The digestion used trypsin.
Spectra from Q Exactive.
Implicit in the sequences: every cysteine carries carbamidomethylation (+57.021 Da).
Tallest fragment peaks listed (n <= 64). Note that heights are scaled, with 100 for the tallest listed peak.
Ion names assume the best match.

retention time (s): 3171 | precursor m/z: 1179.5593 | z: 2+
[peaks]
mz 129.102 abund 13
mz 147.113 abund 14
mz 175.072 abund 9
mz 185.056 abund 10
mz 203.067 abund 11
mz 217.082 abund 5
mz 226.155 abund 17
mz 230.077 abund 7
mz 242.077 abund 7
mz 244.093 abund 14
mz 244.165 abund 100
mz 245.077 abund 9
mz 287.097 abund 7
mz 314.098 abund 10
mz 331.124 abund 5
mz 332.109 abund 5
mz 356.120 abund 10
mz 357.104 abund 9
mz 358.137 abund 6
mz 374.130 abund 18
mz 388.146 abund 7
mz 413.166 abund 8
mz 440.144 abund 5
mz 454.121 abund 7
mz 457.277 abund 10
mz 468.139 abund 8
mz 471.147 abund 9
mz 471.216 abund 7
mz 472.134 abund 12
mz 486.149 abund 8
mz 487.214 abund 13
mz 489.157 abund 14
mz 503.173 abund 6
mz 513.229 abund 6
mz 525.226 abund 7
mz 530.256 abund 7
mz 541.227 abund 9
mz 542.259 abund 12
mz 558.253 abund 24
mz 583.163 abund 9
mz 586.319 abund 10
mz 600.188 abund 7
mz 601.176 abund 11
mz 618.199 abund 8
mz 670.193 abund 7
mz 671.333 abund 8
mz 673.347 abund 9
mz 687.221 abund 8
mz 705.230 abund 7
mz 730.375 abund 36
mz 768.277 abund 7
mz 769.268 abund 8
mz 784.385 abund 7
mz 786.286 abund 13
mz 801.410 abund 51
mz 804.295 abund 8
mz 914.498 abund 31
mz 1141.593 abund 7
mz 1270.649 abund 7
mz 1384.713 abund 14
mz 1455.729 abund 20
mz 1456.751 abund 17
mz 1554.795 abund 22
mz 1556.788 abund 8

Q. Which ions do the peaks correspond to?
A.
| m/z | ion |
|---|---|
| 129.102 | y1-H2O |
| 147.113 | y1 |
| 175.072 | a2 |
| 185.056 | b2-H2O |
| 203.067 | b2 |
| 217.082 | int. ES |
| 226.155 | y2-H2O |
| 230.077 | int. ND |
| 242.077 | b3-H2O |
| 244.093 | int. NE |
| 244.165 | y2 |
| 245.077 | int. DE |
| 287.097 | int. GND |
| 314.098 | int. DES-H2O |
| 331.124 | int. SEN |
| 332.109 | int. DES |
| 356.120 | b4-H2O |
| 357.104 | b4-NH3 |
| 358.137 | int. NEN |
| 374.130 | b4 |
| 388.146 | int. GSEN |
| 457.277 | y4 |
| 471.147 | b5-H2O |
| 472.134 | b5-NH3 |
| 489.157 | b5 |
| 586.319 | y5 |
| 600.188 | b6-H2O |
| 601.176 | b6-NH3 |
| 618.199 | b6 |
| 673.347 | y6 |
| 687.221 | b7-H2O |
| 705.230 | b7 |
| 730.375 | y7 |
| 784.385 | y8-NH3 |
| 786.286 | b8-H2O |
| 801.410 | y8 |
| 804.295 | b8 |
| 914.498 | y9 |
| 1270.649 | y12 |
| 1384.713 | y13 |
| 1455.729 | y14 |
| 1554.795 | y15 |

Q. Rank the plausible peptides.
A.
* DSGNDESVVANENIIAGSENVPK (0.99)

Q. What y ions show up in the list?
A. y1, y2, y4, y5, y6, y7, y8, y9, y12, y13, y14 and y15.

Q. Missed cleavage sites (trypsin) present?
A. No.

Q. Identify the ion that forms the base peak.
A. m/z 244.165 is due to y2, that is, the last 2 residues (PK), charge 1+.